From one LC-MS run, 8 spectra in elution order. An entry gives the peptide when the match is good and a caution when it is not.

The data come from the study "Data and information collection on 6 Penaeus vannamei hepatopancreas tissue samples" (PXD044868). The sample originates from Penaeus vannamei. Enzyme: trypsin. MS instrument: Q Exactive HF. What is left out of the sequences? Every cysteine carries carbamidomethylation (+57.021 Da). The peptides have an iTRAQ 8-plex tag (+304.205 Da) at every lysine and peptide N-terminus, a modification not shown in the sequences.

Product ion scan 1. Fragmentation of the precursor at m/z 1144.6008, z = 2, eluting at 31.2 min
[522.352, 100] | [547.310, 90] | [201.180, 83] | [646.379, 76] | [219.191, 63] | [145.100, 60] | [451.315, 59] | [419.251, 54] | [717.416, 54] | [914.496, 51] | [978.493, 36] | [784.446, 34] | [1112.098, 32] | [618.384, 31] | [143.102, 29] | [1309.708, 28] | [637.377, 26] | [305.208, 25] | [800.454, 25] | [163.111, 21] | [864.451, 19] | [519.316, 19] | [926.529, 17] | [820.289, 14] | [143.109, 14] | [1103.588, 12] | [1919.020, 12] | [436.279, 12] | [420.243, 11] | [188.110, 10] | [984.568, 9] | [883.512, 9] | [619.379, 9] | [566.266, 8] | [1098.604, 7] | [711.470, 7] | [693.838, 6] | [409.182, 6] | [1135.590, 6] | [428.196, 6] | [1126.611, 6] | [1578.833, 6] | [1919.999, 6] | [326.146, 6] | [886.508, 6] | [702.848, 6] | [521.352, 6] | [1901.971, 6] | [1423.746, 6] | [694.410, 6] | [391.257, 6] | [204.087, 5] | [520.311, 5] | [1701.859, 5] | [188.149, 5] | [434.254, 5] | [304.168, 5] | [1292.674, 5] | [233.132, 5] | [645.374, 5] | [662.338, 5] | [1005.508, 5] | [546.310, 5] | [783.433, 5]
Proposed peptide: NQVAM[Oxidation]NPNNTVFDAK picked at isotope +1 (confidence 0.99)
Peak assignments:
[522.352, 100] (y2) | [547.310, 90] (b2) | [201.180, 83] (?) | [646.379, 76] (b3) | [219.191, 63] (?) | [145.100, 60] (?) | [451.315, 59] (y1) | [419.251, 54] (b1) | [717.416, 54] (b4) | [914.496, 51] (b6-CH4SO) | [978.493, 36] (b6) | [784.446, 34] (y4) | [1112.098, 32] (p-CH4SO^2) | [618.384, 31] (a3) | [143.102, 29] (?) | [1309.708, 28] (y9) | [637.377, 26] (y3) | [305.208, 25] (?) | [800.454, 25] (b5-CH4SO) | [163.111, 21] (?) | [864.451, 19] (b5) | [519.316, 19] (a2) | [926.529, 17] (?) | [820.289, 14] (?) | [143.109, 14] (?) | [1103.588, 12] (?) | [1919.020, 12] (?) | [436.279, 12] (?) | [420.243, 11] (?) | [188.110, 10] (?) | [984.568, 9] (y6) | [883.512, 9] (y5) | [619.379, 9] (?) | [566.266, 8] (?) | [1098.604, 7] (y7) | [711.470, 7] (?) | [693.838, 6] (?) | [409.182, 6] (?) | [1135.590, 6] (p-NH3^2) | [428.196, 6] (?) | [1126.611, 6] (?) | [1578.833, 6] (?) | [1919.999, 6] (?) | [326.146, 6] (int NPN) | [886.508, 6] (?) | [702.848, 6] (?) | [521.352, 6] (?) | [1901.971, 6] (?) | [1423.746, 6] (y10) | [694.410, 6] (?) | [391.257, 6] (a1) | [204.087, 5] (?) | [520.311, 5] (?) | [1701.859, 5] (?) | [188.149, 5] (?) | [434.254, 5] (?) | [304.168, 5] (?) | [1292.674, 5] (y9-NH3) | [233.132, 5] (?) | [645.374, 5] (?) | [662.338, 5] (?) | [1005.508, 5] (?) | [546.310, 5] (?) | [783.433, 5] (?)

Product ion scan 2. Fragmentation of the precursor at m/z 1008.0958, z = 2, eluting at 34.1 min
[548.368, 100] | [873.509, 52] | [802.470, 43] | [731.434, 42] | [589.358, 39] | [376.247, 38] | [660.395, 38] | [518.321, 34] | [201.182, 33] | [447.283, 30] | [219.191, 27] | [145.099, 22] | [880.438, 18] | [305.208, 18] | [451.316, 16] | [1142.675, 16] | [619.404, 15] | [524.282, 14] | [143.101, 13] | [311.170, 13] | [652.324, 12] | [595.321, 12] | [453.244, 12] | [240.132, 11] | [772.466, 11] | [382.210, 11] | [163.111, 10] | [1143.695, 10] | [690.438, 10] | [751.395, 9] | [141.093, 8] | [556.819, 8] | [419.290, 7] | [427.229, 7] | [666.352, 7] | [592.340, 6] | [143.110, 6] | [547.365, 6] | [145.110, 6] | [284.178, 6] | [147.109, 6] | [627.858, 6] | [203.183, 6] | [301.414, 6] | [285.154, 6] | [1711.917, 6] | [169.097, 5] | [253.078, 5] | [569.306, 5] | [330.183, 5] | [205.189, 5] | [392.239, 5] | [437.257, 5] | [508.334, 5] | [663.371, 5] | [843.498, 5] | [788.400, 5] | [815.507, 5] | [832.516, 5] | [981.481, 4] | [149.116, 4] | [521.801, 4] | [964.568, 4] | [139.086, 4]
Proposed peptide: AAAAAAAAPAAAAAAAPK (confidence 0.99)
Peak assignments:
[548.368, 100] (y2) | [873.509, 52] (b8) | [802.470, 43] (b7) | [731.434, 42] (b6) | [589.358, 39] (b4) | [376.247, 38] (b1) | [660.395, 38] (b5) | [518.321, 34] (b3) | [201.182, 33] (?) | [447.283, 30] (b2) | [219.191, 27] (?) | [145.099, 22] (?) | [880.438, 18] (?) | [305.208, 18] (tag ion) | [451.316, 16] (y1) | [1142.675, 16] (y10) | [619.404, 15] (y3) | [524.282, 14] (?) | [143.101, 13] (?) | [311.170, 13] (int AAAP) | [652.324, 12] (?) | [595.321, 12] (?) | [453.244, 12] (int PAAAAA) | [240.132, 11] (int AAP) | [772.466, 11] (?) | [382.210, 11] (?) | [163.111, 10] (?) | [1143.695, 10] (?) | [690.438, 10] (y4) | [751.395, 9] (?) | [141.093, 8] (?) | [556.819, 8] (?) | [419.290, 7] (a2) | [427.229, 7] (?) | [666.352, 7] (?) | [592.340, 6] (?) | [143.110, 6] (?) | [547.365, 6] (?) | [145.110, 6] (?) | [284.178, 6] (?) | [147.109, 6] (?) | [627.858, 6] (?) | [203.183, 6] (?) | [301.414, 6] (?) | [285.154, 6] (int AAAA) | [1711.917, 6] (?) | [169.097, 5] (int AP) | [253.078, 5] (?) | [569.306, 5] (?) | [330.183, 5] (?) | [205.189, 5] (?) | [392.239, 5] (?) | [437.257, 5] (?) | [508.334, 5] (?) | [663.371, 5] (?) | [843.498, 5] (?) | [788.400, 5] (?) | [815.507, 5] (?) | [832.516, 5] (y6) | [981.481, 4] (?) | [149.116, 4] (?) | [521.801, 4] (?) | [964.568, 4] (?) | [139.086, 4] (?)

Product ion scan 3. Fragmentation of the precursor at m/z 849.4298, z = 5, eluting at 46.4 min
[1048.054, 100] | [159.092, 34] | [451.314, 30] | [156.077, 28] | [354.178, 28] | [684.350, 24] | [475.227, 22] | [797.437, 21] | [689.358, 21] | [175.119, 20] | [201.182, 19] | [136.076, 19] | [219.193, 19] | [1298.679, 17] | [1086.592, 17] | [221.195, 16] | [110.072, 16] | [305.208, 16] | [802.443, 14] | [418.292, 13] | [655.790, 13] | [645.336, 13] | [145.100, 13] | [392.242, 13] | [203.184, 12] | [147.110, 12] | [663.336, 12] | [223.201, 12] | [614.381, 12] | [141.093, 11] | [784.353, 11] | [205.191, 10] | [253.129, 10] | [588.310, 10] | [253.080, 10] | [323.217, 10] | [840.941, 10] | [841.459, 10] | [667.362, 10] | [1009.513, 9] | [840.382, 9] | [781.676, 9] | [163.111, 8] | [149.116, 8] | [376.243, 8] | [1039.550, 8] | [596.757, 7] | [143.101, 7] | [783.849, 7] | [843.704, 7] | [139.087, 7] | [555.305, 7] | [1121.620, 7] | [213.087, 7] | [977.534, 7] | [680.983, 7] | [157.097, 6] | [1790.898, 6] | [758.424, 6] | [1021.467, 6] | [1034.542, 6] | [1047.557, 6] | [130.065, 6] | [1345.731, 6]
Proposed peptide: EKLCYIALDFESEMNSYELPDGQVITIGNER picked at isotope +1 (confidence 0.80); else EKLCYIALDFESEMN[Deamidated]SYELPDGQVITIGNER (confidence 0.10)
Deamidation and a 13C precursor both add about 1 Da.
Peak assignments (best match):
[1048.054, 100] (?) | [159.092, 34] (?) | [451.314, 30] (?) | [156.077, 28] (?) | [354.178, 28] (?) | [684.350, 24] (?) | [475.227, 22] (y4) | [797.437, 21] (?) | [689.358, 21] (y6) | [175.119, 20] (y1) | [201.182, 19] (?) | [136.076, 19] (imm Y) | [219.193, 19] (?) | [1298.679, 17] (y12) | [1086.592, 17] (y10) | [221.195, 16] (?) | [110.072, 16] (?) | [305.208, 16] (?) | [802.443, 14] (y7) | [418.292, 13] (?) | [655.790, 13] (?) | [645.336, 13] (?) | [145.100, 13] (?) | [392.242, 13] (?) | [203.184, 12] (?) | [147.110, 12] (?) | [663.336, 12] (?) | [223.201, 12] (?) | [614.381, 12] (?) | [141.093, 11] (?) | [784.353, 11] (?) | [205.191, 10] (?) | [253.129, 10] (?) | [588.310, 10] (y5) | [253.080, 10] (?) | [323.217, 10] (?) | [840.941, 10] (?) | [841.459, 10] (?) | [667.362, 10] (?) | [1009.513, 9] (?) | [840.382, 9] (?) | [781.676, 9] (?) | [163.111, 8] (?) | [149.116, 8] (?) | [376.243, 8] (?) | [1039.550, 8] (b12^2) | [596.757, 7] (?) | [143.101, 7] (?) | [783.849, 7] (?) | [843.704, 7] (?) | [139.087, 7] (?) | [555.305, 7] (?) | [1121.620, 7] (?) | [213.087, 7] (?) | [977.534, 7] (?) | [680.983, 7] (?) | [157.097, 6] (?) | [1790.898, 6] (y16) | [758.424, 6] (?) | [1021.467, 6] (?) | [1034.542, 6] (?) | [1047.557, 6] (?) | [130.065, 6] (?) | [1345.731, 6] (?)

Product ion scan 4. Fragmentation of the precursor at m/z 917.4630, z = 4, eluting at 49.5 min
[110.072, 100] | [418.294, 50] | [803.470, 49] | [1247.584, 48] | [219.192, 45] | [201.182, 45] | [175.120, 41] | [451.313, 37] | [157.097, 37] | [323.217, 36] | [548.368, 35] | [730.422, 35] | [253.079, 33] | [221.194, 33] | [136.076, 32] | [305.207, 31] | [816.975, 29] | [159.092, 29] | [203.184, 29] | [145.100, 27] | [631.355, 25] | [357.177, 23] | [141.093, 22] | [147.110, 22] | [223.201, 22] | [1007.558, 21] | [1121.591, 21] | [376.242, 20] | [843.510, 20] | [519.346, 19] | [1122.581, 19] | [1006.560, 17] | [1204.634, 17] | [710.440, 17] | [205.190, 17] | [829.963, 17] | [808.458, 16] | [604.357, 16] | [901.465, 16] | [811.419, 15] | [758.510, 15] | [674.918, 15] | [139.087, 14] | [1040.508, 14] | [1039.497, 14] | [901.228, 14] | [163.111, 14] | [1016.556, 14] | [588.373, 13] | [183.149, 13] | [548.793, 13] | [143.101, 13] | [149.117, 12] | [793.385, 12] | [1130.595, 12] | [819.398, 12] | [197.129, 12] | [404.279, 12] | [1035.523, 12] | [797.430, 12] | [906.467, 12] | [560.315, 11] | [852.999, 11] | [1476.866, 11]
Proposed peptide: LTPLDFEKDDDTNFHM[Oxidation]DYIVAASNLR picked at isotope +2 (confidence 0.50); else LTPLDFEKDDDTN[Deamidated]FHM[Oxidation]DYIVAASNLR picked at isotope +1 (confidence 0.25); else LTP[Oxidation]LDFEKDDDTNFHMDYIVAASNLR picked at isotope +2 (confidence 0.15); else something else (confidence 0.10)
Peak assignments (best match):
[110.072, 100] (imm H) | [418.294, 50] (b1) | [803.470, 49] (?) | [1247.584, 48] (?) | [219.192, 45] (?) | [201.182, 45] (?) | [175.120, 41] (y1) | [451.313, 37] (?) | [157.097, 37] (?) | [323.217, 36] (?) | [548.368, 35] (?) | [730.422, 35] (y7) | [253.079, 33] (?) | [221.194, 33] (?) | [136.076, 32] (imm Y) | [305.207, 31] (?) | [816.975, 29] (?) | [159.092, 29] (?) | [203.184, 29] (?) | [145.100, 27] (?) | [631.355, 25] (y6) | [357.177, 23] (?) | [141.093, 22] (?) | [147.110, 22] (?) | [223.201, 22] (?) | [1007.558, 21] (y9 13C) | [1121.591, 21] (y10) | [376.242, 20] (?) | [843.510, 20] (y8) | [519.346, 19] (b2) | [1122.581, 19] (?) | [1006.560, 17] (y9) | [1204.634, 17] (y11-CH4SO) | [710.440, 17] (?) | [205.190, 17] (?) | [829.963, 17] (?) | [808.458, 16] (?) | [604.357, 16] (?) | [901.465, 16] (?) | [811.419, 15] (?) | [758.510, 15] (?) | [674.918, 15] (?) | [139.087, 14] (?) | [1040.508, 14] (?) | [1039.497, 14] (?) | [901.228, 14] (?) | [163.111, 14] (?) | [1016.556, 14] (?) | [588.373, 13] (?) | [183.149, 13] (?) | [548.793, 13] (?) | [143.101, 13] (?) | [149.117, 12] (?) | [793.385, 12] (?) | [1130.595, 12] (b14^2) | [819.398, 12] (?) | [197.129, 12] (?) | [404.279, 12] (?) | [1035.523, 12] (?) | [797.430, 12] (?) | [906.467, 12] (?) | [560.315, 11] (y5) | [852.999, 11] (?) | [1476.866, 11] (?)

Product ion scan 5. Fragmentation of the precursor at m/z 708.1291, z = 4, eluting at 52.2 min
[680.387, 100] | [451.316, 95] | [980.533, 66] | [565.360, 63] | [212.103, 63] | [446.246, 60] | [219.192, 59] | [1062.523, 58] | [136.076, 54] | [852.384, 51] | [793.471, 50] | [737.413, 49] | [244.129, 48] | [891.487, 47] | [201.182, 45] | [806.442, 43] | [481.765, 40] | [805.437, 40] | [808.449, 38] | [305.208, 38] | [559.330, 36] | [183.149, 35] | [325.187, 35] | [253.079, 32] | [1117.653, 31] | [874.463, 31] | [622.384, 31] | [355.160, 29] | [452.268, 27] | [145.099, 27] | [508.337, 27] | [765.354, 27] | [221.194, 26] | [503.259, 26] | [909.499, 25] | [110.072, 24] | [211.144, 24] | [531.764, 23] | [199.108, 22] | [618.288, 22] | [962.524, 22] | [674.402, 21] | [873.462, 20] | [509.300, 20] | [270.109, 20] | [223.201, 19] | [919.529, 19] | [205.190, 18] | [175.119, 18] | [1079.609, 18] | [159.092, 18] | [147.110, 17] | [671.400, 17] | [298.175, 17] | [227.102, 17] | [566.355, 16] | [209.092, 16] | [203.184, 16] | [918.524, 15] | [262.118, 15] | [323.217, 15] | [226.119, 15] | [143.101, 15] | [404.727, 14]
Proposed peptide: FGLDATAVGDEGGFAPNILN[Deamidated]NK (confidence 0.98)
Peak assignments:
[680.387, 100] (y3) | [451.316, 95] (y1) | [980.533, 66] (b7) | [565.360, 63] (y2) | [212.103, 63] (?) | [446.246, 60] (?) | [219.192, 59] (?) | [1062.523, 58] (?) | [136.076, 54] (?) | [852.384, 51] (?) | [793.471, 50] (y4) | [737.413, 49] (b4) | [244.129, 48] (int ATA) | [891.487, 47] (b6-H2O) | [201.182, 45] (?) | [806.442, 43] (?) | [481.765, 40] (?) | [805.437, 40] (?) | [808.449, 38] (b5) | [305.208, 38] (?) | [559.330, 36] (y7^2) | [183.149, 35] (?) | [325.187, 35] (int PNI) | [253.079, 32] (?) | [1117.653, 31] (y7) | [874.463, 31] (?) | [622.384, 31] (b3) | [355.160, 29] (?) | [452.268, 27] (?) | [145.099, 27] (?) | [508.337, 27] (?) | [765.354, 27] (?) | [221.194, 26] (?) | [503.259, 26] (?) | [909.499, 25] (b6) | [110.072, 24] (?) | [211.144, 24] (?) | [531.764, 23] (?) | [199.108, 22] (?) | [618.288, 22] (?) | [962.524, 22] (b7-H2O) | [674.402, 21] (?) | [873.462, 20] (?) | [509.300, 20] (b2) | [270.109, 20] (?) | [223.201, 19] (?) | [919.529, 19] (?) | [205.190, 18] (?) | [175.119, 18] (?) | [1079.609, 18] (b8) | [159.092, 18] (?) | [147.110, 17] (?) | [671.400, 17] (?) | [298.175, 17] (?) | [227.102, 17] (?) | [566.355, 16] (?) | [209.092, 16] (?) | [203.184, 16] (?) | [918.524, 15] (?) | [262.118, 15] (int GGF) | [323.217, 15] (?) | [226.119, 15] (int ATA-H2O) | [143.101, 15] (?) | [404.727, 14] (?)

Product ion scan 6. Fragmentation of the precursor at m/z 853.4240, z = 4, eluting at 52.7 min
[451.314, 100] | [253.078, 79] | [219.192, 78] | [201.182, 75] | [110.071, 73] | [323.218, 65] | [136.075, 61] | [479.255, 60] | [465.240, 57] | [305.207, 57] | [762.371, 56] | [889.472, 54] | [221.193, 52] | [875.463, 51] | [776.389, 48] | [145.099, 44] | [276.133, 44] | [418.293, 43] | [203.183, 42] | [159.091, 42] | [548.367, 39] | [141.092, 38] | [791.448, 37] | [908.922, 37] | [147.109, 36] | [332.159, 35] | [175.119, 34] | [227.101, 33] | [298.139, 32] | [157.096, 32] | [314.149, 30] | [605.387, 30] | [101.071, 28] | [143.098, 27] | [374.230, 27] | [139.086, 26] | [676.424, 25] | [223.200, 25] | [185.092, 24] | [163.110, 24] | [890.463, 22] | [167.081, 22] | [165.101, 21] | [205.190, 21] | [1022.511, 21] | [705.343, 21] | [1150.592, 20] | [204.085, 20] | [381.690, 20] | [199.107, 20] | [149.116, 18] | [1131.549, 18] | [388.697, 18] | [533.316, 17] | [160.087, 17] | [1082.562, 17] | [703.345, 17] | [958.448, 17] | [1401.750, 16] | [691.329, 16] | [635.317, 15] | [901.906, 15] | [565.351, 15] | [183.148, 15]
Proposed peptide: CPEALFQPSFLGMES[Dehydrated]AGVQETVHSSIM[Oxidation]R (confidence 0.05); else CPEALFQPSFLGMESAGVQETVHS[Dehydrated]SIM[Oxidation]R (confidence 0.05); else CPEALFQPSFLGMESAGVQETVHSS[Dehydrated]IM[Oxidation]R (confidence 0.05); else CPEALFQPSFLGMESAGVQET[Dehydrated]VHSSIM[Oxidation]R (confidence 0.05); else something else (confidence 0.80)
The doubt is over which residue is modified.
Peak assignments (best match):
[451.314, 100] (?) | [253.078, 79] (?) | [219.192, 78] (?) | [201.182, 75] (?) | [110.071, 73] (imm H) | [323.218, 65] (?) | [136.075, 61] (?) | [479.255, 60] (?) | [465.240, 57] (b1) | [305.207, 57] (?) | [762.371, 56] (b4) | [889.472, 54] (?) | [221.193, 52] (?) | [875.463, 51] (b5) | [776.389, 48] (?) | [145.099, 44] (?) | [276.133, 44] (?) | [418.293, 43] (?) | [203.183, 42] (?) | [159.091, 42] (?) | [548.367, 39] (?) | [141.092, 38] (?) | [791.448, 37] (?) | [908.922, 37] (y17^2) | [147.109, 36] (?) | [332.159, 35] (?) | [175.119, 34] (y1) | [227.101, 33] (?) | [298.139, 32] (?) | [157.096, 32] (?) | [314.149, 30] (?) | [605.387, 30] (?) | [101.071, 28] (imm Q) | [143.098, 27] (?) | [374.230, 27] (?) | [139.086, 26] (?) | [676.424, 25] (?) | [223.200, 25] (?) | [185.092, 24] (?) | [163.110, 24] (?) | [890.463, 22] (?) | [167.081, 22] (?) | [165.101, 21] (?) | [205.190, 21] (?) | [1022.511, 21] (b6) | [705.343, 21] (?) | [1150.592, 20] (b7) | [204.085, 20] (?) | [381.690, 20] (?) | [199.107, 20] (?) | [149.116, 18] (?) | [1131.549, 18] (?) | [388.697, 18] (?) | [533.316, 17] (?) | [160.087, 17] (?) | [1082.562, 17] (?) | [703.345, 17] (?) | [958.448, 17] (?) | [1401.750, 16] (?) | [691.329, 16] (b3) | [635.317, 15] (?) | [901.906, 15] (?) | [565.351, 15] (?) | [183.148, 15] (?)

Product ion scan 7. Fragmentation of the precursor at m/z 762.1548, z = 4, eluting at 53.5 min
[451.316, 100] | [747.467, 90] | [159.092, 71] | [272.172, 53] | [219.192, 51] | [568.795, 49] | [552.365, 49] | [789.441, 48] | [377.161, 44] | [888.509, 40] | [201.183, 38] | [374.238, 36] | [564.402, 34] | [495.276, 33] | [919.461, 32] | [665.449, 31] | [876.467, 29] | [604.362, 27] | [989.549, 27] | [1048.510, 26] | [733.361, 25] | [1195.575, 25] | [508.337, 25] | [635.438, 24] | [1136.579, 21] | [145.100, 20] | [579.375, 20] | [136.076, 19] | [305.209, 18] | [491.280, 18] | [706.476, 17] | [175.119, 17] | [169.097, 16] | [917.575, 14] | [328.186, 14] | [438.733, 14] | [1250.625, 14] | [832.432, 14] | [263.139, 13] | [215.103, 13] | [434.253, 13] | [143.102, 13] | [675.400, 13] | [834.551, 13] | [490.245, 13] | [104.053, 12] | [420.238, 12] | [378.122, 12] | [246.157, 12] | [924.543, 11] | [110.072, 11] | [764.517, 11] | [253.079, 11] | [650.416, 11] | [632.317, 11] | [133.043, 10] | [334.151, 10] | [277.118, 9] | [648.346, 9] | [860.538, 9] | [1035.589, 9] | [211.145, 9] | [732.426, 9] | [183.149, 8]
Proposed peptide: DAIAGGVFNDLGSGSN[Deamidated]IDLCVITK (confidence 0.40); else DAIAGGVFN[Deamidated]DLGSGSNIDLCVITK (confidence 0.35); else DAIAGGVFNDLGSGSNIDLCVITK picked at isotope +1 (confidence 0.15)
Deamidation and a 13C precursor both add about 1 Da.
Peak assignments (best match):
[451.316, 100] (y1) | [747.467, 90] (?) | [159.092, 71] (?) | [272.172, 53] (?) | [219.192, 51] (?) | [568.795, 49] (?) | [552.365, 49] (y2) | [789.441, 48] (b6) | [377.161, 44] (?) | [888.509, 40] (b7) | [201.183, 38] (?) | [374.238, 36] (?) | [564.402, 34] (?) | [495.276, 33] (?) | [919.461, 32] (?) | [665.449, 31] (y3) | [876.467, 29] (?) | [604.362, 27] (b3) | [989.549, 27] (?) | [1048.510, 26] (?) | [733.361, 25] (?) | [1195.575, 25] (?) | [508.337, 25] (?) | [635.438, 24] (?) | [1136.579, 21] (?) | [145.100, 20] (?) | [579.375, 20] (?) | [136.076, 19] (?) | [305.209, 18] (?) | [491.280, 18] (b2) | [706.476, 17] (?) | [175.119, 17] (?) | [169.097, 16] (?) | [917.575, 14] (?) | [328.186, 14] (?) | [438.733, 14] (?) | [1250.625, 14] (?) | [832.432, 14] (?) | [263.139, 13] (?) | [215.103, 13] (?) | [434.253, 13] (?) | [143.102, 13] (?) | [675.400, 13] (b4) | [834.551, 13] (?) | [490.245, 13] (?) | [104.053, 12] (?) | [420.238, 12] (b1) | [378.122, 12] (?) | [246.157, 12] (?) | [924.543, 11] (y5) | [110.072, 11] (?) | [764.517, 11] (y4) | [253.079, 11] (?) | [650.416, 11] (?) | [632.317, 11] (?) | [133.043, 10] (imm C(cam)) | [334.151, 10] (?) | [277.118, 9] (?) | [648.346, 9] (?) | [860.538, 9] (?) | [1035.589, 9] (b8) | [211.145, 9] (?) | [732.426, 9] (b5) | [183.149, 8] (?)

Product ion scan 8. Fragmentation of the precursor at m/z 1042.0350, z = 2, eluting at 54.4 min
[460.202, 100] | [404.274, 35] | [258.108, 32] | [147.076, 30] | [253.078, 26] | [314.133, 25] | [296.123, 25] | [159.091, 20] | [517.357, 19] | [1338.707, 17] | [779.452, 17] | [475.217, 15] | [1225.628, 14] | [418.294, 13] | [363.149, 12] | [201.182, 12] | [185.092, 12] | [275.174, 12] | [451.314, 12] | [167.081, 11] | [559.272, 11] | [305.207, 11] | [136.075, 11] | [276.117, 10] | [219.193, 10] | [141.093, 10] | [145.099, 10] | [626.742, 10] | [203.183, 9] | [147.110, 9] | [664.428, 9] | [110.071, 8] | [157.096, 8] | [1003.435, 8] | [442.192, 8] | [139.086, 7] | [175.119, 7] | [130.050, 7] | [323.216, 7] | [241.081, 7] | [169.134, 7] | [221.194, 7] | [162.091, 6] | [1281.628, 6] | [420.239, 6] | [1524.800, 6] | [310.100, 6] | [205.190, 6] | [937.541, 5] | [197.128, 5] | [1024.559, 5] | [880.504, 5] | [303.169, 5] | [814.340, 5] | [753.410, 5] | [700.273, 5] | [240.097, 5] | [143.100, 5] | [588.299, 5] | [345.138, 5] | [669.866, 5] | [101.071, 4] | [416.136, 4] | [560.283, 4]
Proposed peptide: VIFDTGSSNLWVPSEQ (confidence 0.99)
Peak assignments:
[460.202, 100] (y4) | [404.274, 35] (b1) | [258.108, 32] (y2-H2O) | [147.076, 30] (y1) | [253.078, 26] (?) | [314.133, 25] (int PSE) | [296.123, 25] (int PSE-H2O) | [159.091, 20] (imm W) | [517.357, 19] (b2) | [1338.707, 17] (b10) | [779.452, 17] (b4) | [475.217, 15] (?) | [1225.628, 14] (b9) | [418.294, 13] (?) | [363.149, 12] (y3) | [201.182, 12] (?) | [185.092, 12] (int PS) | [275.174, 12] (?) | [451.314, 12] (?) | [167.081, 11] (int PS-H2O) | [559.272, 11] (y5) | [305.207, 11] (?) | [136.075, 11] (?) | [276.117, 10] (y2) | [219.193, 10] (?) | [141.093, 10] (?) | [145.099, 10] (?) | [626.742, 10] (?) | [203.183, 9] (?) | [147.110, 9] (?) | [664.428, 9] (b3) | [110.071, 8] (?) | [157.096, 8] (int PS-CO) | [1003.435, 8] (?) | [442.192, 8] (y4-H2O) | [139.086, 7] (?) | [175.119, 7] (?) | [130.050, 7] (y1-NH3) | [323.216, 7] (?) | [241.081, 7] (?) | [169.134, 7] (int VP-CO) | [221.194, 7] (?) | [162.091, 6] (?) | [1281.628, 6] (?) | [420.239, 6] (?) | [1524.800, 6] (b11) | [310.100, 6] (?) | [205.190, 6] (?) | [937.541, 5] (b6) | [197.128, 5] (int VP) | [1024.559, 5] (b7) | [880.504, 5] (b5) | [303.169, 5] (?) | [814.340, 5] (?) | [753.410, 5] (?) | [700.273, 5] (?) | [240.097, 5] (?) | [143.100, 5] (?) | [588.299, 5] (?) | [345.138, 5] (y3-H2O) | [669.866, 5] (?) | [101.071, 4] (imm Q) | [416.136, 4] (?) | [560.283, 4] (?)